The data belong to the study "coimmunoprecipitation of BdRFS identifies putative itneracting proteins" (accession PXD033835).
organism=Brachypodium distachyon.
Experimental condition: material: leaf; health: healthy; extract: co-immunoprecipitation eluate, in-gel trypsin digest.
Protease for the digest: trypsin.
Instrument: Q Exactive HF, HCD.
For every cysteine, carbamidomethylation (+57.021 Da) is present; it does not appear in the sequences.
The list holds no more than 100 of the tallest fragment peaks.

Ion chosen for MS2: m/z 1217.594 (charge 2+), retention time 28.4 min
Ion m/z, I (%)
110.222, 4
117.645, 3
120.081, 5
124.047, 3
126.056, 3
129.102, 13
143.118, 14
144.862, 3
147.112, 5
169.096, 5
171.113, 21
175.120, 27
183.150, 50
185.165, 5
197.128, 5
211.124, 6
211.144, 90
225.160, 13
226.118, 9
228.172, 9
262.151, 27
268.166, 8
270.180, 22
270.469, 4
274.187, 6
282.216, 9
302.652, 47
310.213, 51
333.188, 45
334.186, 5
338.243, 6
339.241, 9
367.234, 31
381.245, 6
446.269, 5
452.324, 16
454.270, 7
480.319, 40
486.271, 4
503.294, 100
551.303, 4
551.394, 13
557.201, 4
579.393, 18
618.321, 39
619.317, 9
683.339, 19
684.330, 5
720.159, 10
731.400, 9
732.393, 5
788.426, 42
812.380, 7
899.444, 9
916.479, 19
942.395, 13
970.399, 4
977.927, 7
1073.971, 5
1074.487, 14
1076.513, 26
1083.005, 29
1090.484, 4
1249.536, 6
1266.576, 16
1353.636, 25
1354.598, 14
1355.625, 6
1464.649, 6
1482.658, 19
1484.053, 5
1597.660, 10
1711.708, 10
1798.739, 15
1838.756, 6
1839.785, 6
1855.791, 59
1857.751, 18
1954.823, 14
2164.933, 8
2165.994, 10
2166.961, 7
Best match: GLVPLVGSNDESW[Trp->Kynurenin]CQGLDGLASR
Estimated probability: 90%
Modifications: oxidation to kynurenine on W13
Chemical formula: C102H164N30O37S
Intensity explained: 73%
Bond coverage: 21 of 22
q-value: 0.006
Source protein: Fructose-bisphosphate aldolase (LOC100836194, I1IN47)
Residues: 140-162
Measured neutral mass: 2433.173 Da
Stretches of unproven order: G1-L2
Marked peaks: 503.294 y(5); 211.144 PL internal; 1855.791 y(17); 310.213 LVP internal; 183.150 PL-CO internal; 333.188 y(3); 788.426 y(8); 480.319 b(5); 618.321 y(6); 367.234 b(4); 1083.005 y(20)²⁺; 175.120 y(1); 262.151 y(2); 1076.513 y(10); 1353.636 y(12); 270.180 b(3); 171.113 b(2); 916.479 y(9); 1482.658 y(13); 579.393 b(6); 1266.576 y(11); 452.324 a(5); 1798.739 y(16); 1074.487 y(20)-NH3²⁺; 143.118 a(2); 1954.823 y(18); 551.394 a(6); 1597.660 y(14); 1711.708 y(15); 899.444 y(9)-NH3; 339.241 a(4); 731.400 y(7); 977.927 y(18)²⁺; 1838.756 y(17)-NH3; 1464.649 y(13)-H2O; 197.128 VP internal; 446.269 y(4); 486.271 y(5)-NH3